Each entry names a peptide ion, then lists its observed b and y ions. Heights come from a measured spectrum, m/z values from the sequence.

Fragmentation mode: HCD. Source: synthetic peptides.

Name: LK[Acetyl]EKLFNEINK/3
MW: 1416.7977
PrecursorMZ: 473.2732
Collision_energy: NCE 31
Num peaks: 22
147.11 24 y_1
261.16 61 y_2
284.20 44 b_2
327.71 4 b_5 2+
374.24 28 y_3
401.25 4 b_6 2+
413.24 18 b_3
458.27 4 b_7 2+
503.28 39 y_4
522.79 13 b_8 2+
541.33 17 b_4
567.81 20 y_9 2+
617.33 46 y_5
652.86 100 y_10 2+
654.42 20 b_5
764.39 37 y_6
801.49 8 b_6
877.48 31 y_7
915.53 4 b_7
1005.57 8 y_8
1044.57 17 b_8
1134.62 3 y_9

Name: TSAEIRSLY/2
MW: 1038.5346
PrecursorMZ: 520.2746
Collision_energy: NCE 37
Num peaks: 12
182.08 26 y_1
189.09 29 b_2
260.12 3 b_3
389.17 3 b_4
538.30 19 y_4
651.38 74 y_5
658.35 4 b_6
745.38 7 b_7
780.43 64 y_6
851.46 100 y_7
858.47 4 b_8
938.49 34 y_8

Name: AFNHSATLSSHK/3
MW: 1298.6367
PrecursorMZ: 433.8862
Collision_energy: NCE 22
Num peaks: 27
147.11 5 y_1
219.11 14 b_2
229.62 11 y_4 2+
284.17 6 y_2
286.16 22 y_5 2+
314.65 4 b_6 2+
336.69 18 y_6 2+
365.17 13 b_7 2+
371.20 14 y_3
372.21 3 y_7 2+
415.72 4 y_8 2+
421.71 5 b_8 2+
458.24 98 y_4
465.23 4 b_9 2+
470.21 3 b_4
484.25 12 y_9 2+
541.27 100 y_10 2+
557.25 4 b_5
571.32 43 y_5
577.27 4 b_11 2+
614.81 48 y_11 2+
628.28 20 b_6
672.37 19 y_6
729.33 37 b_7
743.40 4 y_7
830.44 6 y_8
842.42 3 b_8

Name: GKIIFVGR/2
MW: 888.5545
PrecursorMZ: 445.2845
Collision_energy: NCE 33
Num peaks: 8
175.12 21 y_1
186.12 65 b_2
232.14 8 y_2
299.21 26 b_3
331.21 11 y_3
478.28 56 y_4
591.36 100 y_5
704.45 89 y_6

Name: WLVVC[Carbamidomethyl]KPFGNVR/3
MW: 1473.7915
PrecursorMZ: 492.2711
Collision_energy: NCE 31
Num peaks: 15
175.12 3 y_1
300.17 15 b_2
345.19 9 y_6 2+
399.24 2 b_3
409.24 7 y_7 2+
445.25 7 y_4
489.25 21 y_8 2+
538.79 23 y_9 2+
588.32 39 y_10 2+
592.32 9 y_5
644.86 22 y_11 2+
689.37 100 y_6
817.47 11 y_7
977.50 13 y_8
1076.57 4 y_9

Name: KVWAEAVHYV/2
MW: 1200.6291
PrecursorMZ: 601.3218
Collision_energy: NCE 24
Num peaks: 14
228.17 26 b_2
281.15 27 y_2
414.25 11 b_3
418.21 32 y_3
461.25 93 b_8 2+
487.74 9 y_8 2+
542.78 89 b_9 2+
614.33 7 b_5
717.36 16 y_6
784.44 29 b_7
788.39 22 y_7
921.49 42 b_8
974.47 100 y_8
1073.54 50 y_9